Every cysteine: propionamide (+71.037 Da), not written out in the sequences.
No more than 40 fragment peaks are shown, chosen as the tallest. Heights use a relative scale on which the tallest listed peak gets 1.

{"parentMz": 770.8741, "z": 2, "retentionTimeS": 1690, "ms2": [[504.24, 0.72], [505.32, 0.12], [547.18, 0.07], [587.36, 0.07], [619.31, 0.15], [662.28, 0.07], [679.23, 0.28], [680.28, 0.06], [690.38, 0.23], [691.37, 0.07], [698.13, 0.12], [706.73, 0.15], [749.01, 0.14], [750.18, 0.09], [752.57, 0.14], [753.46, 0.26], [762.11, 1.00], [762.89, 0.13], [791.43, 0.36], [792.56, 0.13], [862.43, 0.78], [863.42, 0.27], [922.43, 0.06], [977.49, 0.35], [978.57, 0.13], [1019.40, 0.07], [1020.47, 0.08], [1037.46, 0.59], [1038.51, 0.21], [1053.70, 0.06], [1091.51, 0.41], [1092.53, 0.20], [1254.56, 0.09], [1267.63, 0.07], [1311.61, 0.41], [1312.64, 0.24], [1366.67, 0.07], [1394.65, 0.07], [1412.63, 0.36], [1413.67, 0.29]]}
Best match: KTGYNDATADMVVR
Confidence in the match: 99%
Elemental formula: C64H105N19O23S; Calculated monoisotopic mass: 1539.7351 Da; Mass error: -1.0 ppm; Share of listed intensity explained: 89%; Bonds covered: 12 of 13; Neutral mass: 1539.734 Da; Stretches of unproven order: M11-V12
Fragment assignments: [(504.24, "y4"), (619.31, "y5 +D"), (690.38, "y6 +A"), (791.43, "y7 +T"), (862.43, "y8 +A"), (977.49, "y9 +D"), (1091.51, "y10 +N"), (1254.56, "y11 +Y"), (1311.61, "y12 +G"), (1412.63, "y13 +T"), (706.73, "y13^2"), (679.23, "b6"), (922.43, "b9 +ATA"), (1037.46, "b10 +D"), (1267.63, "b12 +MV"), (1366.67, "b13 +V"), (1394.65, "y13-H2O"), (547.18, "b5-NH3"), (662.28, "b6-NH3"), (1019.40, "b10-H2O"), (1020.47, "b10-NH3"), (762.11, "precursor-H2O^2"), (505.32, "y4 M+1"), (680.28, "b6 M+1"), (691.37, "y6 M+1"), (792.56, "y7 M+1"), (863.42, "y8 M+1"), (978.57, "y9 M+1"), (1038.51, "b10 M+1"), (1092.53, "y10 M+1"), (1312.64, "y12 M+1"), (1413.67, "y13 M+1")]

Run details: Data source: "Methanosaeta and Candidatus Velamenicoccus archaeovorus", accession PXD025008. Sample conditions: run type: fraction series; organism: Methanosaeta and Candidatus Velamenicoccus archaeovorus (enrichment culture); material: cells; medium: methanogenic medium with limonene as carbon source; fraction: gel slice 02. For digestion, trypsin was used. Acquisition: CID on LTQ Orbitrap Velos. Fragments were measured at unit resolution, so match them within 0.5 m/z.